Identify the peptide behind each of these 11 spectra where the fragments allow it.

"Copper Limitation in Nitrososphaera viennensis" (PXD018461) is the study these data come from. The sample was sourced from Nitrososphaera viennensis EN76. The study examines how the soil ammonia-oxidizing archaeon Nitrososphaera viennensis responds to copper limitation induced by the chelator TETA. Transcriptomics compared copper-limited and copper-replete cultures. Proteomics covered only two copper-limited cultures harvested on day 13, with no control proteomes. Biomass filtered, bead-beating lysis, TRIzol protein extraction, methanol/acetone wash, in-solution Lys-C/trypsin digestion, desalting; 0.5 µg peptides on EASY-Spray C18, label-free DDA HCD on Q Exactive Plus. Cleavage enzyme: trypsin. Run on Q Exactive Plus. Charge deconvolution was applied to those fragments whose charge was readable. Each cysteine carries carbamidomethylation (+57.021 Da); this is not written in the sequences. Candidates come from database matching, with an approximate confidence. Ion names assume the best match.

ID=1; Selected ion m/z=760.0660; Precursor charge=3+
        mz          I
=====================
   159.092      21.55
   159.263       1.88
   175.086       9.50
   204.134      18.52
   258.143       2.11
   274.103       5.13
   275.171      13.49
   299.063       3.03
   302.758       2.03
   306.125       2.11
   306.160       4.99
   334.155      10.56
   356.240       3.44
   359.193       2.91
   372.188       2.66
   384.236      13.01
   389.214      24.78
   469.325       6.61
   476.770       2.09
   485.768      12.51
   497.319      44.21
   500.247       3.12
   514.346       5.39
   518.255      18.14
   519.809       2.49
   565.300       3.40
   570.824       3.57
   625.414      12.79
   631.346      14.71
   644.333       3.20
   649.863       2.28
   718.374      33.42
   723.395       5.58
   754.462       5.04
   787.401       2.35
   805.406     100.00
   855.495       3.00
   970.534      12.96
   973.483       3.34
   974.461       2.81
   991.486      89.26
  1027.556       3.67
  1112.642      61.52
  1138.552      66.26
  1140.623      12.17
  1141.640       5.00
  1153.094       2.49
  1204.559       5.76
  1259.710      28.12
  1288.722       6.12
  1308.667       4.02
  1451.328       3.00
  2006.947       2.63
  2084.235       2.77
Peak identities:
mz,ion
159.092,W immonium
204.134,y2
258.143,y3-NH3
274.103,int(TDG)
275.171,y3
306.160,int(FW-CO)
334.155,int(FW)
356.240,a3
359.193,int(KET)
372.188,y4-NH3
384.236,b3
389.214,y4
469.325,a4
476.770,b8-H2O 2+
485.768,b8 2+
497.319,b4
500.247,y5-H2O
518.255,y5
570.824,b10 2+
625.414,b5
631.346,y6
718.374,y7
754.462,b6
787.401,y8-H2O
805.406,y8
855.495,b7
970.534,b8
973.483,y9-H2O
974.461,y9-NH3
991.486,y9
1027.556,b9
1138.552,y10
1308.667,y12
Possible identities:
#1 RNILKETDGIFWSSIENAGK, 0.99
Modifications: none; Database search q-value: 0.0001; Organism: Nitrososphaera viennensis; Residues the ladder does not order: R1-I3, G19-K20

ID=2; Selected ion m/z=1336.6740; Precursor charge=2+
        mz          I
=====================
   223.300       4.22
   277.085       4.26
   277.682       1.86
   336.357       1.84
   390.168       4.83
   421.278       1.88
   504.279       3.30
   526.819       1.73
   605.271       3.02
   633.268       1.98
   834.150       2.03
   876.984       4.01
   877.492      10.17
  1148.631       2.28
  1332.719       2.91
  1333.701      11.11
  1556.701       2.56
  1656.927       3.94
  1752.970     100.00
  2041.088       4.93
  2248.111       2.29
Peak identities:
mz,ion
277.085,b2
390.168,b3
421.278,int(PPLL)
504.279,y4
605.271,a5
633.268,b5
876.984,y16 2+
1332.719,y12
1752.970,y16
Possible identities:
#1 M[Oxidation]ELGWGTEPPLLGQMNTVVVEVTR, 0.90
Modifications: oxidation on M1; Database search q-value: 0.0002; Organism: Nitrososphaera viennensis; Residues the ladder does not order: M1-E2, G4-W5, G6-E8, P9-L12, G13-V20, E21-R24

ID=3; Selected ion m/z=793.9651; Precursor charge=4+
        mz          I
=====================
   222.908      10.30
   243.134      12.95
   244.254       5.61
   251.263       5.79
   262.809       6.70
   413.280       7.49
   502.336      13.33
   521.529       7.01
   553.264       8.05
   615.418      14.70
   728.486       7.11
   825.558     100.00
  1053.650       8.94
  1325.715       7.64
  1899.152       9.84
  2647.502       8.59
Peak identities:
mz,ion
243.134,b2
413.280,y7 2+
502.336,y4
553.264,int(PGSPVD)
615.418,y5
825.558,y7
1053.650,y9
Possible identities:
#1 LELIM[Oxidation]RPDGSIVTKIPGSPVDIPLITLIR, 0.60

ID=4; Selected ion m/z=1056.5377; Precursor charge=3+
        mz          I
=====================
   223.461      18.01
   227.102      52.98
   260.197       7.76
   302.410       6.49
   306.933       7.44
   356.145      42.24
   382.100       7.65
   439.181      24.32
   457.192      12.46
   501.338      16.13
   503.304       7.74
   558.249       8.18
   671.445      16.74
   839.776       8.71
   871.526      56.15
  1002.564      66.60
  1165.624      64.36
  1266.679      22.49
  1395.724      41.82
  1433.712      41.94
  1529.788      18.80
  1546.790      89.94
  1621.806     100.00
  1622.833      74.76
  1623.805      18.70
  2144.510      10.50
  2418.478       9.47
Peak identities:
mz,ion
227.102,int(PE)
260.197,y2
356.145,int(PEE)
457.192,int(PEET)
501.338,y4
503.304,b4
671.445,y6
871.526,y8
1002.564,y9
1165.624,y10
1266.679,y11
1395.724,y12
1433.712,b13
1529.788,b14-NH3
1546.790,b14
1621.806,y14
Possible identities:
#1 IKFNLSGANLDMELPEETYMAEGLQIIK, 0.90
Modifications: none; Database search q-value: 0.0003; Organism: Nitrososphaera viennensis; Residues the ladder does not order: I1-N4, L5-E13, P15-E16, A21-E22, G23-L24, Q25-I26, I27-K28

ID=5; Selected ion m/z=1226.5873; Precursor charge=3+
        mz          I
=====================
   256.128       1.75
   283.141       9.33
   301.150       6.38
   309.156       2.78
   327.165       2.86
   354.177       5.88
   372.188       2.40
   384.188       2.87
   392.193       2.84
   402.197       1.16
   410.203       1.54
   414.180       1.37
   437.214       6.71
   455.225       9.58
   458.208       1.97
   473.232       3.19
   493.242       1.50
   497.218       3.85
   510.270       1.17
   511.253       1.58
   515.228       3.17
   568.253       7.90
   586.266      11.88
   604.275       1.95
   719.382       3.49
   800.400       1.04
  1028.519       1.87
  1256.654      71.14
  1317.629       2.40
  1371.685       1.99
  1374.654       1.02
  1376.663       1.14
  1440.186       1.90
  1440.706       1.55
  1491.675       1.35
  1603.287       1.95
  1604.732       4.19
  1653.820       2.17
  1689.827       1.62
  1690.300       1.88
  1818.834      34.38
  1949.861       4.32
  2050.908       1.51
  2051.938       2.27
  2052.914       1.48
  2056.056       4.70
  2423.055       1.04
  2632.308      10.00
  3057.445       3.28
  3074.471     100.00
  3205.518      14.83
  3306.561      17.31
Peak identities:
mz,ion
283.141,b4-H2O
301.150,b4
354.177,b5-H2O
372.188,b5
455.225,b6-H2O
473.232,b6
586.266,b7-H2O
604.275,b7
719.382,y6
800.400,b9
1256.654,y11
1371.685,y12
2056.056,y18
2632.308,y23
3057.445,y27-NH3
3074.471,y27
3205.518,y28
3306.561,y29
Possible identities:
#1 AGATATMPVMDAFWGDRMGQLVDPFGHVWSVATR, 0.90
Modifications: none; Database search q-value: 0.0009; Organism: Nitrososphaera viennensis; Residues the ladder does not order: A1-T4, P8-V9, M10-D11, A12-D16, R17-V22, P24-V28, W29-R34

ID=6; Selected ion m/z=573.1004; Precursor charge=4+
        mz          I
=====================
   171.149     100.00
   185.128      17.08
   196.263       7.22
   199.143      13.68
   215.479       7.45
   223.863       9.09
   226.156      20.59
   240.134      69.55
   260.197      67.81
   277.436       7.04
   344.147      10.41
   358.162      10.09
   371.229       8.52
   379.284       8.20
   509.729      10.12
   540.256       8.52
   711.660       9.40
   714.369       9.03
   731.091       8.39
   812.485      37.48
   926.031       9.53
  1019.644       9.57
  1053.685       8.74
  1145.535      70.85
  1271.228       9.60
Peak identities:
mz,ion
171.149,a2
199.143,b2
226.156,int(PK)
260.197,y2
344.147,int(DID)
358.162,int(IED)
371.229,int(KIE)
812.485,y7
1053.685,y9
Possible identities:
#1 VVKIEDIDVPKIKPNEVLIK, 0.60

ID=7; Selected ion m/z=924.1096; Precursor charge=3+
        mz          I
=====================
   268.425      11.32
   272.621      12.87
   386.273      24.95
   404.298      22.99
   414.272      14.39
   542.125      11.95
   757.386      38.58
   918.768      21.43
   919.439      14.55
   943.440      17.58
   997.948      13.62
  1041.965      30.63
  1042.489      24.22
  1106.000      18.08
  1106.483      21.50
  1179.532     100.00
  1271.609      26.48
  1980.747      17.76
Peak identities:
mz,ion
386.273,a4
414.272,b4
757.386,y6
943.440,y8
1042.489,y9
Possible identities:
#1 KTAIFQGGEDRHGEMAVADMIHNSR, 0.60

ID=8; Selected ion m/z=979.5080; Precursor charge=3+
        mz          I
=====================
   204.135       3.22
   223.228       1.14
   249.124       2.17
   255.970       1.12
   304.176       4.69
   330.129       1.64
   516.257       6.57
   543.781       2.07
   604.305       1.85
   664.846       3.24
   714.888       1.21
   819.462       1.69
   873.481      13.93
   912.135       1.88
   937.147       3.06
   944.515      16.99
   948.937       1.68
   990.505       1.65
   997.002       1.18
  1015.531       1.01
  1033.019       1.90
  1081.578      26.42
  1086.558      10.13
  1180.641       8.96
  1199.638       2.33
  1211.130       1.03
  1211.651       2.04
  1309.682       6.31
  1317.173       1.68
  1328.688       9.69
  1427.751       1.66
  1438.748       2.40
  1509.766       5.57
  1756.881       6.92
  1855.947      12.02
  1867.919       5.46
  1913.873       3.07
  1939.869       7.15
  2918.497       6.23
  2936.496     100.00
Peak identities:
mz,ion
204.135,y2
304.176,b2
330.129,int(AEE)
516.257,b4
543.781,b10 2+
604.305,y5
664.846,b12 2+
873.481,y8
944.515,y9
997.002,b18 2+
1015.531,b9
1081.578,y10
1086.558,b10
1180.641,y11
1199.638,b11
1211.130,y23 2+
1309.682,y12
1317.173,y25 2+
1328.688,b12
1427.751,b13
1438.748,y13
1509.766,y14
1756.881,b16
1855.947,b17
2936.496,prec
Possible identities:
#1 FRPDSLIEGAIEVAEEVHAGLVREDGK, 0.99
Modifications: none; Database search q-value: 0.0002; Organism: Nitrososphaera viennensis; Residues the ladder does not order: F1-R2, P3-D4, S5-G9, G20-V22, R23-D25, G26-K27

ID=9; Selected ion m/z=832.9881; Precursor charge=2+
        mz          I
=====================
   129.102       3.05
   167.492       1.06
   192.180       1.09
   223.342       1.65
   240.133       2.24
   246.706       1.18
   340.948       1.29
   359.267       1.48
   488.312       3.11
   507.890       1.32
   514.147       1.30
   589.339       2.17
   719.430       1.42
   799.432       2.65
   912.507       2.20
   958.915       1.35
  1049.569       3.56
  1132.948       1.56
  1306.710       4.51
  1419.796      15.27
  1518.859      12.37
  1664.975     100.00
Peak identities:
mz,ion
129.102,y1-H2O
359.267,y3
488.312,y4
589.339,b10 2+
799.432,b7
912.507,b8
1049.569,b9
1306.710,b11
1419.796,b12
1518.859,b13
1664.975,prec
Possible identities:
#1 LDRLATEIHKELVK, 0.99
Modifications: none; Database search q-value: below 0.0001; Organism: Nitrososphaera viennensis; Residues the ladder does not order: L1-E7

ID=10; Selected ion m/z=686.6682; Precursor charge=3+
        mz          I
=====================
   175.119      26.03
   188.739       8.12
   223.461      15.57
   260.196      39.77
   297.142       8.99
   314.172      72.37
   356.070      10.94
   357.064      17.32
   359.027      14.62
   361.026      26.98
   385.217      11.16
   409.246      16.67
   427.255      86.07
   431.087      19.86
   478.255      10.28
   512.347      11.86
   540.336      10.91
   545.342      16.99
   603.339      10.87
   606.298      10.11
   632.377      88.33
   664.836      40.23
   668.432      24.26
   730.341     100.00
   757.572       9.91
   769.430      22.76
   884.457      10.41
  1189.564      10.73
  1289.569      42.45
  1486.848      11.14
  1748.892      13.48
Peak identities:
mz,ion
175.119,y1
385.217,y7 2+
478.255,y9 2+
545.342,y5
632.377,y6
664.836,y12 2+
730.341,b6
769.430,y7
884.457,y8
1289.569,b11
Possible identities:
#1 IEDRTDPFEADHSSALVR, 0.90
Modifications: none; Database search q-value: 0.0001; Organism: Nitrososphaera viennensis; Residues the ladder does not order: I1-D6, P7-E9, S14-V17

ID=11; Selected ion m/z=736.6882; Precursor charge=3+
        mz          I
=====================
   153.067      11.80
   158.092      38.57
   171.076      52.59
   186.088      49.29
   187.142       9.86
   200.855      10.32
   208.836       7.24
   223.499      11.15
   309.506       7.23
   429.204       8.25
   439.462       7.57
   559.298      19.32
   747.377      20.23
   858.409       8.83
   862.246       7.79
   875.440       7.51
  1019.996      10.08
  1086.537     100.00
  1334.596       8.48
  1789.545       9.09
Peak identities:
mz,ion
158.092,a2
186.088,b2
559.298,y4
747.377,y6
858.409,y7-NH3
875.440,y7
1086.537,y9
1334.596,y11
Possible identities:
#1 NASGGVQFITM[Oxidation]PNQTSPWTR, 0.90
Modifications: oxidation on M11; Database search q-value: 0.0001; Organism: Nitrososphaera viennensis; Residues the ladder does not order: N1-A2, S3-I9, T10-M11, P12-N13, T15-S16, P17-R20